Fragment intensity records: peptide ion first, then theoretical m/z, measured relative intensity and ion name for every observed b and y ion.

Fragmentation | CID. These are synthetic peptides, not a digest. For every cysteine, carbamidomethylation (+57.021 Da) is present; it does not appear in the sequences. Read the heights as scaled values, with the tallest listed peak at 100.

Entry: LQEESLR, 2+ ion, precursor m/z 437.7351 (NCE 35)
	761.379, 3 y(6)
	700.351, 1 b(6)
	633.320, 100 y(5)
	587.267, 1 b(5)
	504.278, 12 y(4)
	500.235, 2 b(4)
	381.193, 9 y(6)++
	375.235, 5 y(3)
	371.193, 6 b(3)
	317.164, 1 y(5)++
	288.203, 2 y(2)
	252.642, 1 y(4)++
	242.150, 35 b(2)
	175.119, 2 y(1)

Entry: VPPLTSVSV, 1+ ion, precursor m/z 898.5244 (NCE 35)
	799.456, 26 y(8)
	781.445, 23 b(8)
	702.403, 13 y(7)
	694.413, 100 b(7)
	605.350, 1 y(6)
	595.345, 16 b(6)
	508.313, 7 b(5)
	492.266, 1 y(5)
	407.265, 5 b(4)
	391.219, 10 y(4)
	304.187, 1 y(3)
	294.181, 2 b(3)

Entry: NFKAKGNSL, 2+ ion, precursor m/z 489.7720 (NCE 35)
	864.494, 4 y(8)
	847.442, 19 b(8)
	760.410, 6 b(7)
	717.425, 94 y(7)
	646.367, 2 b(6)
	589.346, 87 b(5)
	589.330, 87 y(6)
	518.293, 17 y(5)
	461.251, 92 b(4)
	432.751, 100 y(8)++
	424.225, 85 b(8)++
	390.214, 10 b(3)
	390.198, 10 y(4)
	380.709, 5 b(7)++
	359.216, 22 y(7)++
	333.177, 2 y(3)
	323.687, 1 b(6)++
	295.176, 1 b(5)++
	295.169, 1 y(6)++
	262.119, 21 b(2)
	231.129, 3 b(4)++
	219.134, 9 y(2)

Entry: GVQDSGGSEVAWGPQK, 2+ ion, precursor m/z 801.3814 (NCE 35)
	1455.650, 7 b(15)
	1445.666, 1 y(14)
	1327.591, 1 b(14)
	1317.607, 21 y(13)
	1230.539, 22 b(13)
	1202.580, 18 y(12)
	1173.517, 93 b(12)
	1115.548, 39 y(11)
	1058.526, 22 y(10)
	1001.505, 15 y(9)
	987.438, 40 b(11)
	916.401, 34 b(10)
	914.473, 18 y(8)
	817.332, 7 b(9)
	785.430, 28 y(7)
	772.871, 6 y(15)++
	723.336, 45 y(14)++
	688.290, 8 b(8)
	686.362, 73 y(6)
	659.307, 1 y(13)++
	615.325, 67 y(5)
	601.258, 6 b(7)
	558.278, 1 y(11)++
	544.236, 5 b(6)
	501.256, 1 y(9)++
	487.215, 11 b(5)
	429.246, 100 y(4)
	400.183, 4 b(4)
	372.224, 19 y(3)
	285.156, 3 b(3)
	275.171, 1 y(2)

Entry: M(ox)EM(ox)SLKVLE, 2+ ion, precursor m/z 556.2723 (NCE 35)
	964.502, 60 y(8)
	964.484, 60 b(8)
	851.400, 100 b(7)
	835.459, 20 y(7)
	752.332, 21 b(6)
	688.424, 21 y(6)
	624.237, 27 b(5)
	601.392, 6 y(5)
	511.153, 6 b(4)
	488.308, 35 y(4)
	482.755, 91 y(8)++
	482.746, 91 b(8)++
	426.204, 44 b(7)++
	424.121, 18 b(3)
	418.233, 4 y(7)++
	376.669, 4 b(6)++
	360.213, 8 y(3)
	301.200, 1 y(5)++
	277.085, 10 b(2)
	261.145, 47 y(2)

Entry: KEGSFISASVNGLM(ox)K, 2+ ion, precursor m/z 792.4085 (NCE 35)
	1455.715, 22 y(14)
	1437.704, 22 b(14)
	1326.672, 24 y(13)
	1290.669, 24 b(13)
	1269.651, 4 y(12)
	1182.619, 23 y(11)
	1177.585, 7 b(12)
	1120.563, 14 b(11)
	1035.550, 32 y(10)
	1006.520, 27 b(10)
	922.466, 79 y(9)
	907.452, 14 b(9)
	835.434, 30 y(8)
	820.420, 25 b(8)
	764.397, 100 y(7)
	749.383, 45 b(7)
	728.361, 64 y(14)++
	719.356, 30 b(14)++
	677.365, 25 y(6)
	662.351, 56 b(6)
	635.329, 17 y(12)++
	589.296, 9 b(12)++
	578.297, 34 y(5)
	549.267, 20 b(5)
	518.279, 7 y(10)++
	464.254, 8 y(4)
	454.230, 4 b(9)++
	418.221, 4 y(8)++
	407.232, 5 y(3)
	402.198, 5 b(4)
	375.195, 7 b(7)++
	315.166, 4 b(3)
	294.148, 8 y(2)
	258.145, 6 b(2)